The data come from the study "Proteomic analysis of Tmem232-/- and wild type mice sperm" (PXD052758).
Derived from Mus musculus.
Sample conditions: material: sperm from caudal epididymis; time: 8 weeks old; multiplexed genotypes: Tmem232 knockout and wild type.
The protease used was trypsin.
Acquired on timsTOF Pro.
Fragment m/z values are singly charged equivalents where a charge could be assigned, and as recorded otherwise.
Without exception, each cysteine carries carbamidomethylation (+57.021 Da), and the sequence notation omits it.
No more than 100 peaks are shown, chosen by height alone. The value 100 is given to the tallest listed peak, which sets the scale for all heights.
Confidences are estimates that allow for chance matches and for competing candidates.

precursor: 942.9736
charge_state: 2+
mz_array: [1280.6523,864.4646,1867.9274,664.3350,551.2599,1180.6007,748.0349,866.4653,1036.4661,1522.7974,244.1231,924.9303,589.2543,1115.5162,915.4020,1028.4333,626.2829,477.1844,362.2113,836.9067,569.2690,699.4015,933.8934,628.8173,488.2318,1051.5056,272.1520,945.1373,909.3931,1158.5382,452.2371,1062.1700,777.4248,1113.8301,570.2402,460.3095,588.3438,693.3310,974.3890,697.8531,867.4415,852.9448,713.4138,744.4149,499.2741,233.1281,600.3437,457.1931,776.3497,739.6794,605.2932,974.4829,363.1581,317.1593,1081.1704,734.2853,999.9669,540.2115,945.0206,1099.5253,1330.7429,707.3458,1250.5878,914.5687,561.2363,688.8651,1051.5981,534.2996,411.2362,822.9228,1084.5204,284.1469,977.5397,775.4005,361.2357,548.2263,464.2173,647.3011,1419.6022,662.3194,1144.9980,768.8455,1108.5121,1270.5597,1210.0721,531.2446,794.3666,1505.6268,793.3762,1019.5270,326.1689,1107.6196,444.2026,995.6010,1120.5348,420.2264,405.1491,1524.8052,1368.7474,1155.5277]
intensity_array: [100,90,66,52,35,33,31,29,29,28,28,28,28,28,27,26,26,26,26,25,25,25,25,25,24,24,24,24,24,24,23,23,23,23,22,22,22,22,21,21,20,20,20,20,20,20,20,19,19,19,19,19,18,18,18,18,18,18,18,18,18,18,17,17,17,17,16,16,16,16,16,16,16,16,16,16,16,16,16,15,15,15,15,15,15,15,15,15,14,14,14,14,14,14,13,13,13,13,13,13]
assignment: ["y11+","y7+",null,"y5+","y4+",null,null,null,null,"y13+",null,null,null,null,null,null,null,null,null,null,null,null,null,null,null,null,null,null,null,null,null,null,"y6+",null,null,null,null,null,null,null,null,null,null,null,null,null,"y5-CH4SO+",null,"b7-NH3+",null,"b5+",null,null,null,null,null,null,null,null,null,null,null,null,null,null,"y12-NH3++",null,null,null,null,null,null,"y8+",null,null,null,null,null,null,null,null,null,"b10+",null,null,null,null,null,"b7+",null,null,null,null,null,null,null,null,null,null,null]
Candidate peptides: {"QSFELTSDLSILQM[Oxidation]TR": "confident, 99%"}
Modified residues: oxidation on M14 | Elemental formula: C80H133N21O29S | Explained intensity: 20% | Backbone bonds with an ion: 8 of 15 | Protein: Sarcolemmal membrane-associated protein (Slmap, Q3URD3) | Position in protein: 717-732 | Organism: Mus musculus | Residues whose order the peaks leave open: Q1-F3, E4-L5, T6-S7, Q13-R16